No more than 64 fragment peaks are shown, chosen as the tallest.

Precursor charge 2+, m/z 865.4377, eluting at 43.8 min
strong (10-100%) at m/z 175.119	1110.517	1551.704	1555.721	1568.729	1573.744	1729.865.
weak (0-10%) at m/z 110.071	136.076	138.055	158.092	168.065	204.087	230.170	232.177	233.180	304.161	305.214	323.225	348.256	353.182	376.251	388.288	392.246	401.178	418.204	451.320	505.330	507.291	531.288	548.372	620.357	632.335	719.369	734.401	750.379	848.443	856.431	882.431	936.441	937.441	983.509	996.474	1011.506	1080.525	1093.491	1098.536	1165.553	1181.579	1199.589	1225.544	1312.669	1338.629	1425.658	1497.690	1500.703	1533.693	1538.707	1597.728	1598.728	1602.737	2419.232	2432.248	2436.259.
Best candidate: [TMTpro]-SLDNNYSTLNER
Confidence in the match: 0.99
Modifications: a TMTpro tag on the N-terminus; Monoisotopic mass: 1728.8603 Da; Intensity explained: 44%; Organism: Rattus norvegicus; Measured neutral mass: 1728.861 Da; Residues whose order the peaks leave open: none
Peaks accounted for:
y1	175.119
y2	304.161
y3	418.204
y4	531.288
y5	632.335
y6	719.369
y7	882.431
y8	996.474
y9	1110.517
y10	1225.544
y11	1338.629
b1	392.246
b2	505.330
b3	620.357
b4	734.401
b5	848.443
b6	1011.506
b7	1098.536
b8	1199.589
b9	1312.669
y1-NH3	158.092
y3-NH3	401.178
y9-NH3	1093.491
b7-H2O	1080.525
b8-H2O	1181.579
a6	983.509
precursor-H2O^2	856.431
precursor	1729.865
immonium Y	136.076
tag ion	305.214

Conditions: The origin of the sample is Rattus norvegicus. Young adult (8 weeks) and aged (70 weeks) rats received ethanol or water by gavage every other day ten times, then were tested for spatial memory and behavioral flexibility. Hippocampal proteomes and phosphoproteomes were compared between ethanol- and water-treated rats within each age group using TMTpro multiplexing, with one plex per age group fractionated into many runs. Sample details: material: hippocampus; time: young adult (8 weeks old at start); tmt mix: ethanol gavage and water gavage rats; fraction: 16. The digesting enzyme was trypsin. The measurements were made on Q Exactive HF.